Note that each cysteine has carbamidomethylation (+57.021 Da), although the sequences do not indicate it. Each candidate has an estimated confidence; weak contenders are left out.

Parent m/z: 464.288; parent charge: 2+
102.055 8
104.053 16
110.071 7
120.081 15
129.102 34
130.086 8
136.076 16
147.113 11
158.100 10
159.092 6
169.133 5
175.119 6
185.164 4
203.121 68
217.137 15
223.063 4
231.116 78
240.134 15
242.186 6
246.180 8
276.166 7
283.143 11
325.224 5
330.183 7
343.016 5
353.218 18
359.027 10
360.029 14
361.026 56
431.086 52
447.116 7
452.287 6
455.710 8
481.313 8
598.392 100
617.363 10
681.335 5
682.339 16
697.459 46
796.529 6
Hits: {"MVVPAALKV": 0.95}
Modified residues: none
Matched intensity: 51%
Bond coverage: 4 of 8
Fragment matches:
mz,ion
104.053,Imm-M
203.121,a2+
231.116,b2+
240.134,internal PAA
242.186,internal LK
246.180,y2+
330.183,b3+
353.218,internal PAAL
481.313,internal PAALK
598.392,y6+
697.459,y7+
796.529,y8+

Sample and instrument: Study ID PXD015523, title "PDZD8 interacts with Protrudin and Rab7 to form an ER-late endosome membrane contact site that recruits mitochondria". Sample organism: Homo sapiens. The study identifies interaction partners of the ER protein PDZD8 and of Protrudin (ZFYVE27) to characterise an ER–late endosome membrane contact site. Endogenous proteins were immunoprecipitated from crosslinked HCT116 cells with anti-PDZD8 or anti-Protrudin antibodies, or without antibody as control, in three biological replicates each, and analysed by label-free mass spectrometry. Experimental condition: strain: HCT116; material: cells; treatment: DSP crosslinking; extract: immunoprecipitation, on-bead tryptic digest. Proteins were proteolysed with trypsin. Data acquired on Q Exactive Plus. These are deconvoluted peaks, so an ion of higher charge, the precursor included, can appear at its 1+ m/z.